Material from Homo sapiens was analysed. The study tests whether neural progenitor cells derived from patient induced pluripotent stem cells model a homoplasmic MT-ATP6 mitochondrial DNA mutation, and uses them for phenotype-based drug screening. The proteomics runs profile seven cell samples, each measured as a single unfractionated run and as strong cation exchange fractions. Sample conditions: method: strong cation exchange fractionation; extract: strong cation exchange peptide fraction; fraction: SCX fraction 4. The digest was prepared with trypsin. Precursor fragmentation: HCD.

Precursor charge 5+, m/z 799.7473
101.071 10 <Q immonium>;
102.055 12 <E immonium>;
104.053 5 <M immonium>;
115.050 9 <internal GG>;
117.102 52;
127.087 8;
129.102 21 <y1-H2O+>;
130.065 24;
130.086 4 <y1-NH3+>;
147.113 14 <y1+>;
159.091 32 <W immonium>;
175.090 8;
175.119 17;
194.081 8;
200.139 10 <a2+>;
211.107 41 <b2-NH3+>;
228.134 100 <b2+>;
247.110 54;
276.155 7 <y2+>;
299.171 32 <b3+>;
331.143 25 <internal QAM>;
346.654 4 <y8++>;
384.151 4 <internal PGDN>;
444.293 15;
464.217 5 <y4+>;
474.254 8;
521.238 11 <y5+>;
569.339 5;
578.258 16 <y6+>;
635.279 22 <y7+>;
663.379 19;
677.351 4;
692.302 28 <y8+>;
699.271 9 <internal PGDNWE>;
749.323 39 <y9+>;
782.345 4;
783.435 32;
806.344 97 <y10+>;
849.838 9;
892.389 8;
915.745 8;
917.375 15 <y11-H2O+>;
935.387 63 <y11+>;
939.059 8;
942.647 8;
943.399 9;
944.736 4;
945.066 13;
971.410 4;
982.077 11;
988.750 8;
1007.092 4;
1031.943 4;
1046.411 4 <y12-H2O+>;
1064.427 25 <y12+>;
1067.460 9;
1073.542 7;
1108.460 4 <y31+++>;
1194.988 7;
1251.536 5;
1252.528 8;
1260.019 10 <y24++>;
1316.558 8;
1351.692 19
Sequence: VQAMQISSEKEEDDNEKRQDPGDNWEEGGGGGGGMEK via the M+1 peak (fairly high, 85%)
PTMs: none
Calculated mass: 3992.7025 Da
Bonds covered: 15 of 36
From protein: Protein CDV3 homolog (CDV3, Q9UKY7)
Protein positions: 100-136